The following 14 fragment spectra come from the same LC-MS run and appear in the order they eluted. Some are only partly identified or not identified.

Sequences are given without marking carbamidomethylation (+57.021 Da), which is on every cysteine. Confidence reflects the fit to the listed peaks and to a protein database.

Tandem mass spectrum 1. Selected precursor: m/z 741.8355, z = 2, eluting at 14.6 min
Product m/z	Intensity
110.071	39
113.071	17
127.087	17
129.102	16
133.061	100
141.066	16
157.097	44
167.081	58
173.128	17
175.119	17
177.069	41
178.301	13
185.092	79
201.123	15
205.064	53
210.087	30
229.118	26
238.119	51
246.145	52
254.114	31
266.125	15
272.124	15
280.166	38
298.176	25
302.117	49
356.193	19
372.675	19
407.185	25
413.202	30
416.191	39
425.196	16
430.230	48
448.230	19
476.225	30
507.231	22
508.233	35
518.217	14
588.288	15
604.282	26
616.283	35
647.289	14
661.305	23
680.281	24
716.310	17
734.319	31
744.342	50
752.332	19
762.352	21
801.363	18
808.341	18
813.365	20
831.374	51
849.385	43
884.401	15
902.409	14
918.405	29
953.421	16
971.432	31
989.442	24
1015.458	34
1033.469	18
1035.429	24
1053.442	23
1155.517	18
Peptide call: M(ox)GPPSGHQGTSPSLN
Probability correct: 0.99
Modified residues: oxidation on M1
Precursor mass error: -0.3 ppm
Fragment ions:
  133.061 y1
  246.145 y2
  430.230 y4
  205.064 b2
  302.117 b3
  680.281 b7
  808.341 b8
  1053.442 b11
  229.118 y2-NH3
  413.202 y4-NH3
  141.066 b2-CH4SO
  238.119 b3-CH4SO
  616.283 b7-CH4SO
  744.342 b8-CH4SO
  801.363 b9-CH4SO
  902.409 b10-CH4SO
  989.442 b11-CH4SO
  1035.429 b11-H2O
  518.217 b11-H2O++
  177.069 a2
  254.114 internal-SPS-H2O
  272.124 internal-SPS
  280.166 internal-PSL-H2O
  298.176 internal-PSL
  476.225 internal-PPSGH
  507.231 internal-PSGHQ
  604.282 internal-PPSGHQ
  110.071 imm H

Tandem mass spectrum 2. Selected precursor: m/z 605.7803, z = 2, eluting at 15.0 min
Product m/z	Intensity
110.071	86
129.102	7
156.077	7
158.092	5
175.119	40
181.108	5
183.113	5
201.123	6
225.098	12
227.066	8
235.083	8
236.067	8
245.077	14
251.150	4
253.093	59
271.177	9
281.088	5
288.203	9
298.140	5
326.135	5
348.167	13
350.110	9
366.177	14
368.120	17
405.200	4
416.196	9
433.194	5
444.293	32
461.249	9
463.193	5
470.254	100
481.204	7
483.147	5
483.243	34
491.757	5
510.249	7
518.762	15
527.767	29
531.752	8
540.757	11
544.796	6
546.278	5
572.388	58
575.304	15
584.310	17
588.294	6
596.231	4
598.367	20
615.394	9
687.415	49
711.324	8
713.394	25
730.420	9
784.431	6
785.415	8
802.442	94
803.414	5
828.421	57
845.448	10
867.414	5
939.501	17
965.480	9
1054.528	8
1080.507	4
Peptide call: EDVGVGTHHLM(ox)
Probability correct: 0.20
Other possibilities: EDVGVGTHH(ox)LM, 0.10
These differ only in where the modification sits.
Fragment ions under the best match:
  416.196 y3
  711.324 y6
  867.414 y8
  245.077 b2
  803.414 y8-CH4SO
  227.066 b2-H2O
  326.135 b3-H2O
  110.071 imm H

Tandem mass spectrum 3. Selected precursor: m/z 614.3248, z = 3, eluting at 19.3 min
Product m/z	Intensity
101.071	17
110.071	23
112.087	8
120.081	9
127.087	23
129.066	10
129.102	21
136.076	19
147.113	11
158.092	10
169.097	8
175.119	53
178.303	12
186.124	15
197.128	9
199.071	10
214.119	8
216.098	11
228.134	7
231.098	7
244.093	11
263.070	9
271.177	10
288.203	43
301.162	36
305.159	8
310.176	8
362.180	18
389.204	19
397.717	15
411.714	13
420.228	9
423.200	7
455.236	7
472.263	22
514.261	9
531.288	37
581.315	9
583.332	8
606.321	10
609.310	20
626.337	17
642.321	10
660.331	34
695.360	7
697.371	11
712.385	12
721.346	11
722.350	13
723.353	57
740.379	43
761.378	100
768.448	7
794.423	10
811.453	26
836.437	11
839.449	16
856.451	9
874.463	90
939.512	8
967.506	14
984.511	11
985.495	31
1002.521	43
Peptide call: GSRPGK(carb)NVQLTENEIR
Probability correct: 0.90
Modified residues: carbamylation on K6
Precursor mass error: -1.4 ppm
Fragment ions:
  175.119 y1
  288.203 y2
  531.288 y4
  660.331 y5
  761.378 y6
  874.463 y7
  1002.521 y8
  301.162 b3
  455.236 b5
  626.337 b6
  740.379 b7
  839.449 b8
  420.228 b8++
  967.506 b9
  158.092 y1-NH3
  271.177 y2-NH3
  514.261 y4-NH3
  642.321 y5-H2O
  856.451 y7-H2O
  984.511 y8-H2O
  985.495 y8-NH3
  609.310 b6-NH3
  305.159 b6-NH3++
  723.353 b7-NH3
  362.180 b7-NH3++
  411.714 b8-NH3++
  712.385 a7
  811.453 a8
  939.512 a9
  186.124 internal-NV-CO
  214.119 internal-NV
  216.098 internal-EN-CO
  228.134 internal-VQ
  231.098 internal-TE
  244.093 internal-EN
  101.071 imm Q
  112.087 imm R-NH3

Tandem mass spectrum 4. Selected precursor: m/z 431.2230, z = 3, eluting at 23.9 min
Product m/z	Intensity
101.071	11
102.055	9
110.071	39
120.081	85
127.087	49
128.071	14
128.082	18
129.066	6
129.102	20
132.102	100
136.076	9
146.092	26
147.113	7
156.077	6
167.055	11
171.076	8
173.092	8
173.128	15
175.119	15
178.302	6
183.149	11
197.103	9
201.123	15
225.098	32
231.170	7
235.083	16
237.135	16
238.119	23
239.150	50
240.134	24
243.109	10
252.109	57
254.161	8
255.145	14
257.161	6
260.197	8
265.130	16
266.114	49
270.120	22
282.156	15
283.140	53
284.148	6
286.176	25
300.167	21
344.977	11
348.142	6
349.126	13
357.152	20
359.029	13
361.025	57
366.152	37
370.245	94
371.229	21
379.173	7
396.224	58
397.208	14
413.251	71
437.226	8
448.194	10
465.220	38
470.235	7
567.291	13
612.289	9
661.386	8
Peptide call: NHNVFIPISHN
Probability correct: 0.99
Modified residues: none
Precursor mass error: +0.2 ppm
Fragment ions:
  270.120 y2
  357.152 y3
  470.235 y4
  567.291 y5
  284.148 y5++
  252.109 b2
  366.152 b3
  465.220 b4
  612.289 b5
  235.083 b2-NH3
  348.142 b3-H2O
  349.126 b3-NH3
  448.194 b4-NH3
  437.226 a4
  110.071 imm H
  120.081 imm F

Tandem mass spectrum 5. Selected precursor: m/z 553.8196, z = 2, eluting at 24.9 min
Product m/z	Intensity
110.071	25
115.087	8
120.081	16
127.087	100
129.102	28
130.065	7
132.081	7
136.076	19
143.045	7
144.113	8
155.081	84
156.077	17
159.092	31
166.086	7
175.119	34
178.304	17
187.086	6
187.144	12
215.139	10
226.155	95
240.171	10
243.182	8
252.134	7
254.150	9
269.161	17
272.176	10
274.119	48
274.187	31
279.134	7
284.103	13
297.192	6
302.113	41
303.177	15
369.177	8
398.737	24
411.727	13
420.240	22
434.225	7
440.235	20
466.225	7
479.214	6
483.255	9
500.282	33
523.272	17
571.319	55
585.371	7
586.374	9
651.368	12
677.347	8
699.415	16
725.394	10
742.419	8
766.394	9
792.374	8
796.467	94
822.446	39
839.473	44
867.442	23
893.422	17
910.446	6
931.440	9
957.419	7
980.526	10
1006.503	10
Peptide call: GPIPK(carb)APEVR
Probability correct: 0.90
Modified residues: carbamylation on K5
Precursor mass error: +0.2 ppm
Fragment ions:
  175.119 y1
  274.187 y2
  500.282 y4
  571.319 y5
  742.419 y6
  839.473 y7
  420.240 y7++
  155.081 b2
  483.255 y4-NH3
  725.394 y6-NH3
  822.446 y7-NH3
  411.727 y7-NH3++
  127.087 a2
  240.171 a3

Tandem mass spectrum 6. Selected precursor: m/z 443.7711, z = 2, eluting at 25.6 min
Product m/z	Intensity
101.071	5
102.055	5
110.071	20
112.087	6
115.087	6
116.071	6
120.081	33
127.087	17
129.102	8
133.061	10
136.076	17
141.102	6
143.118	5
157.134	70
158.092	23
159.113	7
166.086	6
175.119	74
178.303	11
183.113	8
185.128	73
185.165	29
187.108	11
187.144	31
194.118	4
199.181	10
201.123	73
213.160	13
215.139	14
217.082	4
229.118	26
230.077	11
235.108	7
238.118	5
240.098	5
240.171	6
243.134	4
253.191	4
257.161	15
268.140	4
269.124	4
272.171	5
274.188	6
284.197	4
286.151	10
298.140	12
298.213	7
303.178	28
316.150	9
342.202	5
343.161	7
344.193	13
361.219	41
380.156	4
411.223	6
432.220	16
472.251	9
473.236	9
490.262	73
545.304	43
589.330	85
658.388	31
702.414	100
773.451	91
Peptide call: IALVESVR
Probability correct: 0.99
Modified residues: none
Precursor mass error: -0.8 ppm
Fragment ions:
  175.119 y1
  274.188 y2
  361.219 y3
  490.262 y4
  589.330 y5
  702.414 y6
  773.451 y7
  185.128 b2
  298.213 b3
  158.092 y1-NH3
  257.161 y2-NH3
  344.193 y3-NH3
  472.251 y4-H2O
  473.236 y4-NH3
  157.134 a2
  159.113 internal-SV-CO
  185.165 internal-LV-CO
  187.108 internal-SV
  201.123 internal-VE-CO
  213.160 internal-LV
  217.082 internal-ES
  229.118 internal-VE
  284.197 internal-ALV
  298.140 internal-VES-H2O
  316.150 internal-VES
  342.202 internal-LVE
  102.055 imm E
  112.087 imm R-NH3

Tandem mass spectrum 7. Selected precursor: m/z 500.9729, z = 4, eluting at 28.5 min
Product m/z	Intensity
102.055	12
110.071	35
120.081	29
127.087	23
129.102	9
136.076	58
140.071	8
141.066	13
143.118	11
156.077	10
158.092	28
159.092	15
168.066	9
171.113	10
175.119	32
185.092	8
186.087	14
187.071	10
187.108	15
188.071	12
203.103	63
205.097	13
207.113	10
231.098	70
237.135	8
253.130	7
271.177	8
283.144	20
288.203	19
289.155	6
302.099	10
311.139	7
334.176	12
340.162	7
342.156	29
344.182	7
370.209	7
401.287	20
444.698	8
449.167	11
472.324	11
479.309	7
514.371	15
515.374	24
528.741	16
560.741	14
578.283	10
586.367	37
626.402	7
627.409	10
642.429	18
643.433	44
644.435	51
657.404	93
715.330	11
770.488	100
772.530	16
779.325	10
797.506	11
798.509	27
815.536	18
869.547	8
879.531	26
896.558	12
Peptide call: VAYFGEDVGM(ox)NSHHVHW
Probability correct: 0.90
Modified residues: oxidation on M10
Precursor mass error: -0.5 ppm
Fragment ions:
  205.097 y1
  342.156 y2
  578.283 y4
  560.741 y9++
  171.113 b2
  334.176 b3
  528.741 y9-CH4SO++
  143.118 a2
  102.055 imm E
  110.071 imm H
  120.081 imm F
  136.076 imm Y
  159.092 imm W

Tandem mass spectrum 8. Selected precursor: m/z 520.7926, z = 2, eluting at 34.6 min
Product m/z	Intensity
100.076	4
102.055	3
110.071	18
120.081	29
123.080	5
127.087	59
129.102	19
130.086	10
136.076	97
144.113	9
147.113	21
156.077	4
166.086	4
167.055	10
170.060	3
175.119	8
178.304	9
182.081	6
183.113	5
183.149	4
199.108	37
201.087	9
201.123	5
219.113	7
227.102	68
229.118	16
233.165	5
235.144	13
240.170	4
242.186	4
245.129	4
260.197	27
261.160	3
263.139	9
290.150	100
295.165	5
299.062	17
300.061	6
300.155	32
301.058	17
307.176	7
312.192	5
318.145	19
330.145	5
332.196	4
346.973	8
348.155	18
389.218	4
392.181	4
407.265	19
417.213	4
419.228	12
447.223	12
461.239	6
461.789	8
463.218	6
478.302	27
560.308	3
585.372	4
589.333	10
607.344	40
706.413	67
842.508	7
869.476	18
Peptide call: K(carb)YVEAFLK
Probability correct: 0.90
Modified residues: carbamylation on K1
Precursor mass error: +0.4 ppm
Fragment ions:
  147.113 y1
  260.197 y2
  407.265 y3
  478.302 y4
  607.344 y5
  706.413 y6
  869.476 y7
  129.102 y1-H2O
  130.086 y1-NH3
  242.186 y2-H2O
  589.333 y5-H2O
  318.145 b2-NH3
  417.213 b3-NH3
  144.113 a1
  307.176 a2
  300.155 internal-VEA
  330.145 internal-EAF-H2O
  332.196 internal-AFL
  348.155 internal-EAF
  392.181 internal-YVE
  447.223 internal-VEAF
  461.239 internal-EAFL
  463.218 internal-YVEA
  102.055 imm E
  120.081 imm F
  136.076 imm Y

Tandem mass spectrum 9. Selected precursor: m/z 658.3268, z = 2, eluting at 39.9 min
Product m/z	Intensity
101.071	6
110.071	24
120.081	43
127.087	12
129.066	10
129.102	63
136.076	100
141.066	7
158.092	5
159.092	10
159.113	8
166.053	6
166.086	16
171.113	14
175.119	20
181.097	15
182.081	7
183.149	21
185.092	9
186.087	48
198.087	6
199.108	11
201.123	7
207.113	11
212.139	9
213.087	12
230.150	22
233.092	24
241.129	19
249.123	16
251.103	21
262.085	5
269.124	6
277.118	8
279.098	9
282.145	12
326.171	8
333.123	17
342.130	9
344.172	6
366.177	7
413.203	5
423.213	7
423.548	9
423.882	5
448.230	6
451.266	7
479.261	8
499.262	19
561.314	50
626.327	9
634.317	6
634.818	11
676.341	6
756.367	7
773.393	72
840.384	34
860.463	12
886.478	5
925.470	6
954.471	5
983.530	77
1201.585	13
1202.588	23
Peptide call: AGGM(ox)PIPDISWR
Probability correct: 0.99
Modified residues: oxidation on M4
Precursor mass error: -0.0 ppm
Fragment ions:
  175.119 y1
  448.230 y3
  561.314 y4
  676.341 y5
  773.393 y6
  886.478 y7
  983.530 y8
  129.066 b2
  186.087 b3
  333.123 b4
  344.172 y2-NH3
  756.367 y6-NH3
  269.124 b4-CH4SO
  366.177 b5-CH4SO
  479.261 b6-CH4SO
  101.071 a2
  158.092 a3
  626.327 prec-CH4SO++
  262.085 internal-GGM(ox)
  326.171 internal-IPD
  413.203 internal-PDIS
  159.092 imm W

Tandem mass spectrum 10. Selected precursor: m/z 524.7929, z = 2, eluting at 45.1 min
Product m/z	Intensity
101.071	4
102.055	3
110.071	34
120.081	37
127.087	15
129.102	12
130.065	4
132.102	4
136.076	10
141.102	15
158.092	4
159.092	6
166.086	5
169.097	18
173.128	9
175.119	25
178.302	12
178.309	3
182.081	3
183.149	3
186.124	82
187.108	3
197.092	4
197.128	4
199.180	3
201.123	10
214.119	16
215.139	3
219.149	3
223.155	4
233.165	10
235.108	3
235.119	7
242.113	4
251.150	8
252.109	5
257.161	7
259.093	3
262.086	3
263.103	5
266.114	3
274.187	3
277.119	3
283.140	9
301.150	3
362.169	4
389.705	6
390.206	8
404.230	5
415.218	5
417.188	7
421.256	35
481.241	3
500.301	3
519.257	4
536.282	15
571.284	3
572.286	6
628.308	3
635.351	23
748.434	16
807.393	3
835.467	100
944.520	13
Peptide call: NVSLVDFVR
Probability correct: 0.99
Modified residues: none
Precursor mass error: -0.0 ppm
Fragment ions:
  175.119 y1
  274.187 y2
  421.256 y3
  536.282 y4
  635.351 y5
  748.434 y6
  835.467 y7
  214.119 b2
  301.150 b3
  158.092 y1-NH3
  257.161 y2-NH3
  404.230 y3-NH3
  519.257 y4-NH3
  197.092 b2-NH3
  283.140 b3-H2O
  186.124 a2
  169.097 internal-VS-H2O
  173.128 internal-SL-CO
  187.108 internal-VS
  201.123 internal-SL
  235.108 internal-DF-CO
  263.103 internal-DF
  362.169 internal-VDF
  415.218 internal-SLVD
  120.081 imm F

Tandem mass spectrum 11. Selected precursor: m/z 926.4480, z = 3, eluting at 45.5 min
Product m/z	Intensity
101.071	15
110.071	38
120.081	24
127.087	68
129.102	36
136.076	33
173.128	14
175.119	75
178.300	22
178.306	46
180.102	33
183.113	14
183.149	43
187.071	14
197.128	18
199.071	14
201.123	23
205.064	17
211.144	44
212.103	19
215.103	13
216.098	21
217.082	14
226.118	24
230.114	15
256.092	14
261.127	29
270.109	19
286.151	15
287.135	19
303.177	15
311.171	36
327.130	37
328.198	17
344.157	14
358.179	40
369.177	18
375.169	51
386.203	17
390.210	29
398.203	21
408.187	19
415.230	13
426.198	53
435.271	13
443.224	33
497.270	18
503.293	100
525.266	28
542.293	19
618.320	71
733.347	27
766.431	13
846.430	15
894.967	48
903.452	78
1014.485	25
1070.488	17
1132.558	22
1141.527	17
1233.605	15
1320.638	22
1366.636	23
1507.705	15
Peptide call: VDK(carb)GVVPLM(ox)GSEGESTTQGLDDLSQR
Probability correct: 0.85
Modified residues: carbamylation on K3 and oxidation on M9
Precursor mass error: +1.3 ppm
Fragment ions:
  175.119 y1
  303.177 y2
  390.210 y3
  503.293 y4
  618.320 y5
  733.347 y6
  846.430 y7
  903.452 y8
  1132.558 y10
  1233.605 y11
  1320.638 y12
  215.103 b2
  386.203 b3
  443.224 b4
  542.293 b5
  286.151 y2-NH3
  1014.485 y9-NH3
  369.177 b3-NH3
  426.198 b4-NH3
  525.266 b5-NH3
  415.230 a4
  173.128 internal-LS-CO
  183.113 internal-LS-H2O
  183.149 internal-PL-CO
  187.071 internal-EG
  197.128 internal-VP
  199.071 internal-SE-H2O
  201.123 internal-LS
  205.064 internal-M(ox)G
  211.144 internal-PL
  212.103 internal-TQ-H2O
  216.098 internal-SQ
  217.082 internal-SE
  230.114 internal-TQ
  261.127 internal-LM(ox)
  287.135 internal-DK(carb)
  328.198 internal-K(carb)GV
  344.157 internal-DK(carb)G
  358.179 internal-PLM(ox)
  101.071 imm Q

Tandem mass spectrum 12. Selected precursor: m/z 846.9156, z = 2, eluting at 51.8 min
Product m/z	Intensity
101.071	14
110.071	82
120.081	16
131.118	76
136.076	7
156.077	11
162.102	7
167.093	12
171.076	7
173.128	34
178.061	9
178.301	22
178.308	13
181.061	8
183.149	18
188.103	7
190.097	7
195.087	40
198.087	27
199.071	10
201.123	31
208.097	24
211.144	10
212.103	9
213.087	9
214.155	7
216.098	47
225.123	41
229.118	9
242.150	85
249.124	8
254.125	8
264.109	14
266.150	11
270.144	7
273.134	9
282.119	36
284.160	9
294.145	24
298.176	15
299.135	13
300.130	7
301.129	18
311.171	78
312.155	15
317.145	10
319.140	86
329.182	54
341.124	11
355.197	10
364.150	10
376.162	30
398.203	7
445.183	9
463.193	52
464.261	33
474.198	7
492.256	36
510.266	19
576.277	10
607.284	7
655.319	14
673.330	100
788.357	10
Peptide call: LQSLSQTFDPLSGHY
Probability correct: 0.99
Modified residues: none
Precursor mass error: +0.7 ppm
Fragment ions:
  319.140 y2
  376.162 y3
  463.193 y4
  576.277 y5
  673.330 y6
  788.357 y7
  242.150 b2
  329.182 b3
  301.129 y2-H2O
  445.183 y4-H2O
  655.319 y6-H2O
  225.123 b2-NH3
  311.171 b3-H2O
  312.155 b3-NH3
  214.155 a2
  167.093 internal-GH-CO
  173.128 internal-SL-CO
  183.149 internal-PL-CO
  188.103 internal-QS-CO
  195.087 internal-GH
  198.087 internal-QS-H2O
  201.123 internal-SL
  211.144 internal-PL
  213.087 internal-DP
  216.098 internal-QS
  249.124 internal-TF
  264.109 internal-SGH-H2O
  282.119 internal-SGH
  298.176 internal-PLS
  299.135 internal-SQT-H2O
  317.145 internal-SQT
  355.197 internal-PLSG
  364.150 internal-TFD
  492.256 internal-PLSGH
  101.071 imm Q
  110.071 imm H
  120.081 imm F
  136.076 imm Y

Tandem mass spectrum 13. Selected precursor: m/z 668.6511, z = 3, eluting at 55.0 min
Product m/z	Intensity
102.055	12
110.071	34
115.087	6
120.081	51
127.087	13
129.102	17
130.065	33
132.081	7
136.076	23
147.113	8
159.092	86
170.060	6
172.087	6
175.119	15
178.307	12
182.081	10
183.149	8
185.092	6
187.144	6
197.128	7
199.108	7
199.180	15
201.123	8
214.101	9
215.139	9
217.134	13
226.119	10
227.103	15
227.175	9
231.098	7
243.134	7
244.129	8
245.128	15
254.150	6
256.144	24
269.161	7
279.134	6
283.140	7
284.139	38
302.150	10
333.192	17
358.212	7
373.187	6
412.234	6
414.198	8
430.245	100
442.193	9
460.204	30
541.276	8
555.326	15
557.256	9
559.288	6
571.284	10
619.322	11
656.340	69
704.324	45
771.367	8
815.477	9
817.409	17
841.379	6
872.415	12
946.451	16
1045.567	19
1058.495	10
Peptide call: KDTDPFLEWTDPEPWK
Probability correct: 0.99
Modified residues: none
Precursor mass error: +0.1 ppm
Fragment ions:
  147.113 y1
  333.192 y2
  430.245 y3
  559.288 y4
  656.340 y5
  771.367 y6
  872.415 y7
  1058.495 y8
  244.129 b2
  460.204 b4
  557.256 b5
  279.134 b5++
  704.324 b6
  817.409 b7
  946.451 b8
  129.102 y1-H2O
  412.234 y3-H2O
  541.276 y4-H2O
  226.119 b2-H2O
  227.103 b2-NH3
  442.193 b4-H2O
  215.139 internal-LE-CO
  217.134 internal-PF-CO
  243.134 internal-LE
  245.128 internal-PF
  256.144 internal-PW-CO
  284.139 internal-PW
  358.212 internal-PFL
  102.055 imm E
  120.081 imm F
  159.092 imm W

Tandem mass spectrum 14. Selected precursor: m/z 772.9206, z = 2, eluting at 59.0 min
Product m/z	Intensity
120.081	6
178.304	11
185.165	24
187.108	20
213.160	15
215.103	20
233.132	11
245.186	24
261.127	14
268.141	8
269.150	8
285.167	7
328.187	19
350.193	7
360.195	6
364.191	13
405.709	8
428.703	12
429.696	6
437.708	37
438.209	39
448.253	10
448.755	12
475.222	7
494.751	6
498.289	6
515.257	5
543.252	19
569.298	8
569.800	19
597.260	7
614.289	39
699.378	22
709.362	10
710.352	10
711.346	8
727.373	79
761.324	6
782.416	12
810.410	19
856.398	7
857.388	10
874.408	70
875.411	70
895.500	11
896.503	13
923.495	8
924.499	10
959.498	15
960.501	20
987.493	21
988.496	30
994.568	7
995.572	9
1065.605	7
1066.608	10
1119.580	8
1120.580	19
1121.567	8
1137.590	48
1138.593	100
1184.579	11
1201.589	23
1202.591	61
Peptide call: QREEALM(ox)LVDVLL
Probability correct: 0.99
Modified residues: oxidation on M7
Precursor mass error: -0.9 ppm
Fragment ions:
  245.186 y2
  285.167 b2
  543.252 b4
  614.289 b5
  727.373 b6
  364.191 b6++
  874.408 b7
  437.708 b7++
  987.493 b8
  1201.589 b10
  268.141 b2-NH3
  597.260 b5-NH3
  709.362 b6-H2O
  710.352 b6-NH3
  810.410 b7-CH4SO
  856.398 b7-H2O
  857.388 b7-NH3
  428.703 b7-H2O++
  923.495 b8-CH4SO
  1137.590 b10-CH4SO
  515.257 a4
  699.378 a6
  959.498 a8
  328.187 internal-LVD
  360.195 internal-M(ox)LV
  475.222 internal-M(ox)LVD
  438.209 b7++ isotope
  875.411 b7 isotope
  924.499 b8-CH4SO isotope

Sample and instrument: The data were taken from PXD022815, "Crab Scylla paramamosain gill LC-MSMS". The sample is from Scylla paramamosain. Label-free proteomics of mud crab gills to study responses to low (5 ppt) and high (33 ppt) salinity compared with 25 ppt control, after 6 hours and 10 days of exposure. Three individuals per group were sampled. Gill proteins extracted with 8 M urea and sonication, cleaned up, separated by SDS-PAGE in five fractions, in-gel trypsin digestion, fractions pooled; C18 nanoLC with 194 min gradient on Orbitrap Fusion Lumos, DDA HCD; MaxQuant LFQ. enzyme=trypsin. Fragmentation by HCD; spectra measured on Orbitrap Fusion Lumos.